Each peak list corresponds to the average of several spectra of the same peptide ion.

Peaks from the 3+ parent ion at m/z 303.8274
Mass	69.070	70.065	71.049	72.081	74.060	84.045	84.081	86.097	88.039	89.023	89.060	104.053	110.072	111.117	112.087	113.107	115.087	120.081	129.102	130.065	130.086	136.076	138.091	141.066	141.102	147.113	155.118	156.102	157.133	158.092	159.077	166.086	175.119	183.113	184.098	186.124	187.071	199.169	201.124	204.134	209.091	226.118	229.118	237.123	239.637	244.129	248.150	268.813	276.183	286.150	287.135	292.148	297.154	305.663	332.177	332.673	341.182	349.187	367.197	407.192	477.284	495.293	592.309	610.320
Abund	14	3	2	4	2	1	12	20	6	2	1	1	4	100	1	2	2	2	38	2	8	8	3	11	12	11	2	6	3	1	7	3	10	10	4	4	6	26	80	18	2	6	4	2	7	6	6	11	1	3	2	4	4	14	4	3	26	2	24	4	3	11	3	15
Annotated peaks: 147.11 [y1], 74.06 [y1^2], 204.13 [y2], 367.20 [y3], 495.29 [y4], 248.15 [y4^2], 610.32 [y5], 305.66 [y5^2], 341.18 [y6^2], 229.12 [b2], 129.10 [y1-18], 130.09 [y1-17], 186.12 [y2-18], 349.19 [y3-18], 477.28 [y4-18], 239.64 [y4-17^2], 592.31 [y5-18], 297.15 [y5-17^2], 332.18 [y6-18^2], 88.04 [a1], 201.12 [a2], 159.08 [internal-AD-28], 187.07 [internal-AD], 244.13 [internal-DK], 407.19 [internal-DKY], 84.08 [imm(K-17)], 86.10 [imm(L/I)], 136.08 [imm(Y)], 332.67 [y6-18^2 isotope]
Possible identities:
- DLADKYGK - 99%
Modifications: none | Monoisotopic mass: 908.4603 Da | Matched intensity: 57% | Bonds covered: 6 of 7 | Source protein: Methylglyoxal reductase DkgA (dkgA, Q46857) | Residues: 204-211 | Protein's organism: Escherichia coli | Stretches of unproven order: D1-L2

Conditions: Sample source (organism): Escherichia coli. Ions fragmented via HCD.